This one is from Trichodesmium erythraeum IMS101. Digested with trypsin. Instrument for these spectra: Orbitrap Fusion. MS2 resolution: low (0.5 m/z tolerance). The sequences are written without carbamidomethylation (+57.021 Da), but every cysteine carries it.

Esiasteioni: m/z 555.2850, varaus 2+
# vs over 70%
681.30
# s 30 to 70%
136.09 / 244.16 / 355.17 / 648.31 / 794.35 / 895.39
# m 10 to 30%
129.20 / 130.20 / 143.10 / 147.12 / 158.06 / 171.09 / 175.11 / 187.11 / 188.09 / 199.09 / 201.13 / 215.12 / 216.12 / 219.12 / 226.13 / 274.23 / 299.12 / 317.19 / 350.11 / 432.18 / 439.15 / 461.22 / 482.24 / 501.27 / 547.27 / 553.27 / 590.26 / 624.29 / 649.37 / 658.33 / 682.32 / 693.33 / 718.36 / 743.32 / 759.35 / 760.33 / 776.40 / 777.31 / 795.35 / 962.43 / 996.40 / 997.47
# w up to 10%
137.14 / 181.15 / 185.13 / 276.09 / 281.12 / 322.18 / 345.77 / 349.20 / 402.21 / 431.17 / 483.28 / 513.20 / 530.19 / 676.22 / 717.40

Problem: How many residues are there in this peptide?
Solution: The peptide is 9 residues long.

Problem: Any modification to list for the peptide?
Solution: No modifications to list.

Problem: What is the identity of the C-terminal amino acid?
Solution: Lysine, i.e. K.

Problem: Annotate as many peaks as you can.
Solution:
  136.09 Y immonium
  143.10 a2
  147.12 y1
  171.09 b2
  226.13 y2-H2O
  244.16 y2
  355.17 y3-H2O
  501.27 y4
  648.31 y5
  649.37 y5 iso1
  759.35 y6-NH3
  776.40 y6
  996.40 y8
  997.47 y8 iso1

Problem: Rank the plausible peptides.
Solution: LGYQFQEPK
Certainty: 0.99
Lower-ranked matches: none in contention

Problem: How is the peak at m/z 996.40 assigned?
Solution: That's y8 at m/z 996.40, in other words the last 8 residues (GYQFQEPK), charge 1+.

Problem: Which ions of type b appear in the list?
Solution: b2.